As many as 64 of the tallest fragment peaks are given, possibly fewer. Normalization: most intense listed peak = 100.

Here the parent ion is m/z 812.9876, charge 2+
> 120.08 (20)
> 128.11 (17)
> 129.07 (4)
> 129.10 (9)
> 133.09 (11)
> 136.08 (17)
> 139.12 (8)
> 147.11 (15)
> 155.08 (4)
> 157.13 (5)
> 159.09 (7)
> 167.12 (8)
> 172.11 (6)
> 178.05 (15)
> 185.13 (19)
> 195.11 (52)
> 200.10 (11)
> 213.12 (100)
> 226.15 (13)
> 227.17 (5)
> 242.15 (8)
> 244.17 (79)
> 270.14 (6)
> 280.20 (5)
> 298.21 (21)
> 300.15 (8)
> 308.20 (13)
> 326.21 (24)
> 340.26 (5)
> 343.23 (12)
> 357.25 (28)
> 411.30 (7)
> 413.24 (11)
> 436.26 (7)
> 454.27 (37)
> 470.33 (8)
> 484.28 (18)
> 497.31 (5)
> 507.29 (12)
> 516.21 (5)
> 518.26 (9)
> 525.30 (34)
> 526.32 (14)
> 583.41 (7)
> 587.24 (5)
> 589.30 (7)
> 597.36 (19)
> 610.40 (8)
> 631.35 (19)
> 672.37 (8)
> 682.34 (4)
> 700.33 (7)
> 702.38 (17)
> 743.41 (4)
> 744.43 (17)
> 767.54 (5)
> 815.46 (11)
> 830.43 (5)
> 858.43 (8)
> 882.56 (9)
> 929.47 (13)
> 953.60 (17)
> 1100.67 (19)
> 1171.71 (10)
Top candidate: (+42.01)-LGIQAFADALLIIPK
Conf.: 0.85
PTMs: acetylation on the N-terminus
Elemental formula: C78H129N17O20
Calculated monoisotopic mass: 1623.9600 Da
Mass error: +0.4 ppm
Cleavages seen: 13 of 14
Source protein: T-complex protein 1 subunit zeta-2 (Cct6b, Q61390)
Residues: 435-449
Species: Mus musculus
Neutral mass: 1623.961 Da
Stretches of unproven order: L1-G2
Fragment ions:
> 120.08 (20) "immonium F"
> 128.11 (17) "a1"
> 129.07 (4) "unassigned"
> 129.10 (9) "y1-H2O"
> 133.09 (11) "unassigned"
> 136.08 (17) "unassigned"
> 139.12 (8) "unassigned"
> 147.11 (15) "y1"
> 155.08 (4) "unassigned"
> 157.13 (5) "unassigned"
> 159.09 (7) "unassigned"
> 167.12 (8) "unassigned"
> 172.11 (6) "internal QA-CO"
> 178.05 (15) "unassigned"
> 185.13 (19) "a2"
> 195.11 (52) "b2-H2O"
> 200.10 (11) "internal QA"
> 213.12 (100) "b2"
> 226.15 (13) "y2-H2O"
> 227.17 (5) "internal LL"
> 242.15 (8) "internal IQ"
> 244.17 (79) "y2"
> 270.14 (6) "unassigned"
> 280.20 (5) "unassigned"
> 298.21 (21) "a3"
> 300.15 (8) "internal DAL"
> 308.20 (13) "b3-H2O"
> 326.21 (24) "b3"
> 340.26 (5) "internal LLI"
> 343.23 (12) "unassigned"
> 357.25 (28) "y3"
> 411.30 (7) "internal ALLI"
> 413.24 (11) "internal DALL"
> 436.26 (7) "b4-H2O"
> 454.27 (37) "b4"
> 470.33 (8) "y4"
> 484.28 (18) "unassigned"
> 497.31 (5) "unassigned"
> 507.29 (12) "b5-H2O"
> 516.21 (5) "unassigned"
> 518.26 (9) "unassigned"
> 525.30 (34) "b5"
> 526.32 (14) "unassigned"
> 583.41 (7) "y5"
> 587.24 (5) "unassigned"
> 589.30 (7) "unassigned"
> 597.36 (19) "unassigned"
> 610.40 (8) "unassigned"
> 631.35 (19) "unassigned"
> 672.37 (8) "b6"
> 682.34 (4) "unassigned"
> 700.33 (7) "unassigned"
> 702.38 (17) "unassigned"
> 743.41 (4) "b7"
> 744.43 (17) "unassigned"
> 767.54 (5) "y7"
> 815.46 (11) "unassigned"
> 830.43 (5) "a8"
> 858.43 (8) "b8"
> 882.56 (9) "y8"
> 929.47 (13) "b9"
> 953.60 (17) "y9"
> 1100.67 (19) "y10"
> 1171.71 (10) "y11"

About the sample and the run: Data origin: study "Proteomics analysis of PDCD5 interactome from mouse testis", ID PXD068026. Source organism: Mus musculus. Sample details: material: testis; genotype: wild type; extract: PDCD5 immunoprecipitate. The enzyme used for digestion was trypsin. Data acquired on Q Exactive Plus. These are deconvoluted peaks, so an ion of higher charge, the precursor included, can appear at its 1+ m/z.